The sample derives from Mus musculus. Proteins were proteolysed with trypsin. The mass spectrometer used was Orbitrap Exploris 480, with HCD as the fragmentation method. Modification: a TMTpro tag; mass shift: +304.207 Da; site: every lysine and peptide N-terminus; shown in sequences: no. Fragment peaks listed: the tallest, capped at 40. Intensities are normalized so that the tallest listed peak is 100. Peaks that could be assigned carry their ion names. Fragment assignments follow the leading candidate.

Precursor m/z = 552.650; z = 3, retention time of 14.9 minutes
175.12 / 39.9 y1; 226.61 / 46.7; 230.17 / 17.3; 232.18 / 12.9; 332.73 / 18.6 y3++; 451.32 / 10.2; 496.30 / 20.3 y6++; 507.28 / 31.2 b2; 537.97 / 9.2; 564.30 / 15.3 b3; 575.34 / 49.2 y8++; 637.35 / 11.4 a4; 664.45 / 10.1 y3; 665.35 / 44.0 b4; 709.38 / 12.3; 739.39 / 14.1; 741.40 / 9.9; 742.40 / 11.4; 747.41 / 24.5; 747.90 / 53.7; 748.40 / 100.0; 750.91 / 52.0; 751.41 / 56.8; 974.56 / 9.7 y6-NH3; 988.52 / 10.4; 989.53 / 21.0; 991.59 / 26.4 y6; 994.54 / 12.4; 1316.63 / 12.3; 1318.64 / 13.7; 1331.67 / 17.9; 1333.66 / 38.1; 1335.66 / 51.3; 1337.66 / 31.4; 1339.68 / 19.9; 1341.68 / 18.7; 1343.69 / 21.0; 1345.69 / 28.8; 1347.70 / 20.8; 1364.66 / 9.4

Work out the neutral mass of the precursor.
Neutral mass: 1654.928 Da; formula: (m/z − 1.00728) × 3.

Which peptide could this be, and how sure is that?
SDGTPTEGKR (0.99)

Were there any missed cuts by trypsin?
It contains 1, located after K9.

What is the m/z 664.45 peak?
The peak at m/z 664.45 belongs to y3, i.e. the last 3 residues (GKR), charge 1+.